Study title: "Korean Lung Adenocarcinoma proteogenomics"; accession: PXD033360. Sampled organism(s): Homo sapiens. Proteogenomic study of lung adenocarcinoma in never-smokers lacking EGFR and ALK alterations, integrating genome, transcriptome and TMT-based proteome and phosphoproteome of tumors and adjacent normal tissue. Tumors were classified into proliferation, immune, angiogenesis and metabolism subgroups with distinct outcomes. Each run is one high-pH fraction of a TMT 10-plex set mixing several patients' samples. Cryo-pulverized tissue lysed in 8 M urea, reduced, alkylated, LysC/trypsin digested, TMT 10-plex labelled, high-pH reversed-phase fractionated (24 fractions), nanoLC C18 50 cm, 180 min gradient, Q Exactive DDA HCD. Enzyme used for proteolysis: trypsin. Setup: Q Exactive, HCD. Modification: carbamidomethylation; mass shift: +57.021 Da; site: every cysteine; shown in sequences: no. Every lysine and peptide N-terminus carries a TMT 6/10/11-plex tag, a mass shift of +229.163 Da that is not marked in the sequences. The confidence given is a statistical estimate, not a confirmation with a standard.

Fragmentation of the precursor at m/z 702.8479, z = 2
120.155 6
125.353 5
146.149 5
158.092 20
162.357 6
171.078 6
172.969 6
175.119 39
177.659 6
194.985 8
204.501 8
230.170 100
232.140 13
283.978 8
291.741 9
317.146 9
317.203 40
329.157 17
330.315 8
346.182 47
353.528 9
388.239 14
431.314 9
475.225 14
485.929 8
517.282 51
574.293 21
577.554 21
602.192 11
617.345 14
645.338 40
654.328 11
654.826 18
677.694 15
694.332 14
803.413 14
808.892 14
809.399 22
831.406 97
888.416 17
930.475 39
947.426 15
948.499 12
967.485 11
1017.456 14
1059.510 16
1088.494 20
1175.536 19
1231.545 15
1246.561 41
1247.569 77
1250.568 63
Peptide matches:
* SAEQGEVENGR	confident, 99%
Modifications: only the fixed ones | Calculated mass: 1403.6844 Da | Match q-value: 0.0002 | Protein: Trafficking protein particle complex subunit 6B (TRAPPC6B, Q86SZ2) | Location: 21-31 | Species: Homo sapiens | Order taken from the database: G5-E6
Fragment ions:
mz,ion
175.119,y1
232.140,y2
346.182,y3
475.225,y4
574.293,y5
888.416,y8
1017.456,y9
1088.494,y10
317.203,b1
388.239,b2
517.282,b3
645.338,b4
831.406,b6
930.475,b7
1059.510,b8
158.092,y1-NH3
329.157,y3-NH3
617.345,a4
803.413,a6
694.332,precursor-NH3++
230.170,cleaved tag